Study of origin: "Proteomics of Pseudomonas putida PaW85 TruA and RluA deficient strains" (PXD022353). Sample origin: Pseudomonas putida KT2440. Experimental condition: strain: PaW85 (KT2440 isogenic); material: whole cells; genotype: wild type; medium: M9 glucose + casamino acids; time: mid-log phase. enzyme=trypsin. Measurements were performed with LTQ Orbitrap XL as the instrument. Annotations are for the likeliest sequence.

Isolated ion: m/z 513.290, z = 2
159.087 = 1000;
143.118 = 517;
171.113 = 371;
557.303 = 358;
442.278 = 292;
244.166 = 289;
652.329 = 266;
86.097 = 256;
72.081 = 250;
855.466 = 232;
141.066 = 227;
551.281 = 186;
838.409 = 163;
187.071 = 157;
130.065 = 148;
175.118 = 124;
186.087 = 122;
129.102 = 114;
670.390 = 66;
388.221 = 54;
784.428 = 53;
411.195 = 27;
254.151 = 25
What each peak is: {"a(2)": 143.118, "b(2)": 171.113, "y(5)": 557.303, "y(4)": 442.278, "imm(L/I)": 86.097, "imm(V)": 72.081, "y(8)": 855.466, "y(1)": 175.118, "int. AN": 186.087, "y(6)": 670.390, "y(7)": 784.428}
Best candidate: AVANIN(+0.98)GPIR - very strong, 99%
Mods: deamidation on N6
Formula: C44H76N14O14
Calculated mass: 1024.5665 Da
Explained intensity: 50%
Bond coverage: 6 of 9
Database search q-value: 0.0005
Source protein: Enolase (eno, Q88MF9)
Observed mass: 1024.565 Da
Residues the ladder does not order: A1-V2, G7-I9